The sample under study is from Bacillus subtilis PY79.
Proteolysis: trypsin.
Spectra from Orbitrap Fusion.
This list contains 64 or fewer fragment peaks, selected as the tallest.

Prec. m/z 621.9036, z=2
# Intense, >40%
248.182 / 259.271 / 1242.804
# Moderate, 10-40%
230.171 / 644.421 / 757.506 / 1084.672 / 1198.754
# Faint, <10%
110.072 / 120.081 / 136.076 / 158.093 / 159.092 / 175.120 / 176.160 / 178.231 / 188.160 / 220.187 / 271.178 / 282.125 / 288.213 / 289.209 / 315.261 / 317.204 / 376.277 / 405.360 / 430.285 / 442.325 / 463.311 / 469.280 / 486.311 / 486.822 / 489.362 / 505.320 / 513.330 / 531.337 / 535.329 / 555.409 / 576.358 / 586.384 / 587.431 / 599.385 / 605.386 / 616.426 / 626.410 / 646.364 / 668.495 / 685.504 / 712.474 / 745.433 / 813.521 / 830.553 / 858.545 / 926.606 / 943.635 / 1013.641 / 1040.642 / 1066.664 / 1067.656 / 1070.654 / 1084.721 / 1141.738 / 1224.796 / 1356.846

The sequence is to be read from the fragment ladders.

The precursor sits at m/z 621.9036 with charge 2+, so the neutral mass is 1241.793 Da.

From a start of water plus a proton (19.018), the y ions read from the C-terminal end:
y1 175.120: +156.102 = R
y? 486.311: +311.191 = a gap, not read here
y? 599.385: +113.074 = L/I
y? 712.474: +113.089 = L/I
y? 813.521: +101.047 = T
y? 926.606: +113.085 = L/I
How far from the last y ion to MH+? 316.19 = S with the terminal +229.16

b ions: N-terminus first, starting mass one proton (1.007):
b1 317.204: +316.197 = S with the terminal +229.16
b2 430.285: +113.081 = L/I
b3 531.337: +101.052 = T
b4 644.421: +113.084 = L/I
b5 757.506: +113.085 = L/I

Sequence with mass gaps: (+229.16)-SLTLL{311.191}R. L = Leu or Ile.

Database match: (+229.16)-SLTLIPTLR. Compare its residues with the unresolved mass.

PTL weighs 311.185, for the gap of 311.191.
Total: 1241.791 Da calculated, 1241.793 Da from the precursor.

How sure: very strong, 99%
Ion assignments: 175.12 = y1 | 486.31 = y4 | 599.39 = y5 | 712.47 = y6 | 813.52 = y7 | 926.61 = y8 | 317.20 = b1 | 430.29 = b2 | 531.34 = b3 | 644.42 = b4 | 757.51 = b5 | 158.09 = y1-NH3 | 271.18 = y2-NH3 | 469.28 = y4-NH3 | 513.33 = b3-H2O | 626.41 = b4-H2O | 289.21 = a1 | 616.43 = a4 | 1242.80 = precursor | 230.17 = cleaved tag